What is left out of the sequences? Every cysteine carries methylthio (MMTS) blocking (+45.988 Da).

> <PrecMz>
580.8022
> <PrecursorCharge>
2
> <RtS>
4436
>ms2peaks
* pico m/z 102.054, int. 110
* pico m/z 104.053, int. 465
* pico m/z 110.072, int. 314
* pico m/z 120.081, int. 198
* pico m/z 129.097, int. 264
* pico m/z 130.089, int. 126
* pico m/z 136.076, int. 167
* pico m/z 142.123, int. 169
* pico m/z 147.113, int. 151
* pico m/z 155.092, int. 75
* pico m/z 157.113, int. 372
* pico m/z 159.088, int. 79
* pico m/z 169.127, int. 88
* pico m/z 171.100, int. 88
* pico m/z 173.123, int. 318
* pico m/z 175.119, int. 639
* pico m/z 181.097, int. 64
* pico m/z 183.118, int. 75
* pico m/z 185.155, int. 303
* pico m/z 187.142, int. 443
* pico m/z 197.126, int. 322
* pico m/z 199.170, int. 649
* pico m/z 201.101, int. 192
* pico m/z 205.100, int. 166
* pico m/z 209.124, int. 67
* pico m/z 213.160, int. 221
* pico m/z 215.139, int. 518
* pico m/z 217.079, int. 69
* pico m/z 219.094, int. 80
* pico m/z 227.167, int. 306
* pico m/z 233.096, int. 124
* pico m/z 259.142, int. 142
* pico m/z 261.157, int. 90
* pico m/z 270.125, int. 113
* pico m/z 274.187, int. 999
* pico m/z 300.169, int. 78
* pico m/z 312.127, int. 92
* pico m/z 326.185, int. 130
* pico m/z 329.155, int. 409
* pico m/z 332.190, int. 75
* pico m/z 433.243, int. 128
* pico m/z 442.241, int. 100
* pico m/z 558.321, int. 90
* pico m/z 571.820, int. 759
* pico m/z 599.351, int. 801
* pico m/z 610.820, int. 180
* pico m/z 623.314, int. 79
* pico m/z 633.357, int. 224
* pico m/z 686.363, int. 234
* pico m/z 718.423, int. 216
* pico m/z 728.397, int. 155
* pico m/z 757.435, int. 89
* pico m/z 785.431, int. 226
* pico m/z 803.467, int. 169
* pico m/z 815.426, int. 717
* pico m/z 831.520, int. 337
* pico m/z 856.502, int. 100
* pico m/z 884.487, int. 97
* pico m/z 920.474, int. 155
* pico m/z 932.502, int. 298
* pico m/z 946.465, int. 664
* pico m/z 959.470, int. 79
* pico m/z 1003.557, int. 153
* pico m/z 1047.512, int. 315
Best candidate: ITMSEPIDVR
Posterior probability: 0.99
Mods: none
Chemical formula: C49H85N13O17S
Calculated monoisotopic mass: 1159.5907 Da
Cleavages seen: 7 of 9
Measured neutral mass: 1159.590 Da
Residues the ladder does not order: P6-D8
Fragment assignments:
ion	m/z
Imm-E	102.05
Imm-M	104.05
y1	175.12
a2	187.14
b2-H2O	197.13
b2	215.14
y2	274.19
y5	599.35
y6	728.40
y7	815.43
y8	946.47
y9	1047.51

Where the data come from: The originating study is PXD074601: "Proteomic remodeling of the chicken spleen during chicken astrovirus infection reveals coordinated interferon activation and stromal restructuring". Sample origin: Gallus gallus. The sample: strain: specific-pathogen-free White Leghorn; material: spleen; time: 4 days post-infection. Peptides were produced with trypsin as the protease. Note that the instrument was Q Exactive.